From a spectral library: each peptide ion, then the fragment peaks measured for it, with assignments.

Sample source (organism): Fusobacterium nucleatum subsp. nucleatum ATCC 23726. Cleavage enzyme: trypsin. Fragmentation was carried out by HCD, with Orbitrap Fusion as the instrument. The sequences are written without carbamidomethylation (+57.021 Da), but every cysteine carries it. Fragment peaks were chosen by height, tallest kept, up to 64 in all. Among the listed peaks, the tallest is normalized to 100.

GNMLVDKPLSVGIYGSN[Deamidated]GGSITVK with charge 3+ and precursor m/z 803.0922
m=172.072 h=34.15 = b2
m=173.450 h=15.36
m=175.119 h=15.00
m=183.149 h=8.75
m=197.129 h=8.38
m=201.124 h=21.80
m=211.144 h=10.17
m=215.139 h=9.92
m=218.150 h=12.78
m=221.092 h=13.54
m=223.108 h=16.34
m=226.119 h=8.19 = int. SVG-H2O
m=229.119 h=30.34
m=244.130 h=12.87 = int. SVG
m=244.166 h=12.52
m=245.077 h=8.32
m=249.160 h=19.02
m=251.103 h=11.62
m=258.091 h=9.06
m=277.155 h=8.97
m=279.098 h=8.37
m=303.113 h=42.98 = b3
m=308.125 h=9.00 = int. YGS
m=347.230 h=27.58 = y3
m=371.175 h=9.56
m=392.183 h=36.52
m=416.197 h=20.45 = b4
m=460.314 h=8.19 = y4
m=500.259 h=23.31
m=502.252 h=14.00
m=515.266 h=11.21 = b5
m=571.296 h=25.45
m=582.362 h=8.50
m=604.368 h=8.28 = y6
m=624.311 h=10.62
m=661.389 h=40.00 = y7
m=697.393 h=13.27
m=750.427 h=10.15
m=757.375 h=20.09
m=767.454 h=13.96
m=771.380 h=16.46
m=776.417 h=36.06 = y8
m=796.460 h=11.64
m=804.920 h=15.52
m=814.398 h=100.00
m=863.449 h=32.89 = y9
m=899.440 h=20.18
m=902.460 h=12.69 = b18++
m=908.946 h=13.32
m=913.466 h=29.42
m=920.470 h=73.48 = y10
m=1000.498 h=41.63
m=1065.523 h=9.39 = y11-H2O
m=1083.534 h=51.42 = y11
m=1101.546 h=76.86
m=1121.585 h=16.26
m=1193.561 h=22.65
m=1211.646 h=26.45 = b12
m=1214.632 h=12.50
m=1253.641 h=9.46 = y13
m=1256.584 h=12.05
m=1292.629 h=20.25
m=1363.701 h=11.08
m=1391.699 h=12.96
Conf.: 99%

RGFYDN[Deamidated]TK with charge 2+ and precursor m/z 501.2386
m=112.087 h=4.85 = imm(R-NH3)
m=115.087 h=3.01
m=129.102 h=24.22 = y1-H2O
m=130.086 h=13.21 = y1-NH3
m=136.076 h=16.20 = imm(Y)
m=143.118 h=5.11
m=147.113 h=25.63 = y1
m=149.169 h=3.55
m=149.179 h=3.22
m=155.082 h=2.91
m=157.109 h=5.08
m=158.093 h=4.23
m=173.092 h=3.08
m=175.119 h=26.81
m=183.149 h=3.20
m=185.092 h=6.11
m=185.165 h=9.24
m=197.129 h=4.64
m=215.139 h=3.88
m=216.135 h=3.83
m=225.171 h=5.35
m=230.150 h=4.23 = y2-H2O
m=234.145 h=13.02
m=244.130 h=2.35
m=248.161 h=20.81 = y2
m=259.141 h=4.19
m=313.188 h=10.09
m=331.198 h=100.00
m=361.199 h=2.73 = b3
m=363.188 h=3.45 = y3
m=389.252 h=3.73
m=418.205 h=8.25
m=480.268 h=3.07
m=486.268 h=3.25
m=493.276 h=4.59
m=493.768 h=28.51
m=496.267 h=2.65 = a4
m=518.294 h=3.90
m=524.262 h=4.66 = b4
m=565.241 h=3.24
m=567.305 h=3.19
m=572.280 h=6.61
m=587.316 h=3.03
m=598.284 h=4.84
m=615.311 h=16.76
m=622.263 h=5.13 = b5-NH3
m=636.279 h=3.31
m=639.290 h=16.05 = b5
m=656.316 h=2.81
m=657.302 h=3.82
m=660.333 h=3.56
m=682.331 h=6.61
m=700.400 h=3.13
m=728.395 h=5.99
m=734.369 h=10.88
m=735.343 h=3.22
m=737.290 h=4.56 = b6-NH3
m=754.317 h=26.65 = b6
m=772.429 h=2.67
m=788.428 h=12.70
m=801.448 h=3.81
m=829.443 h=4.01
m=847.453 h=10.21
m=944.506 h=5.37
Conf.: 99%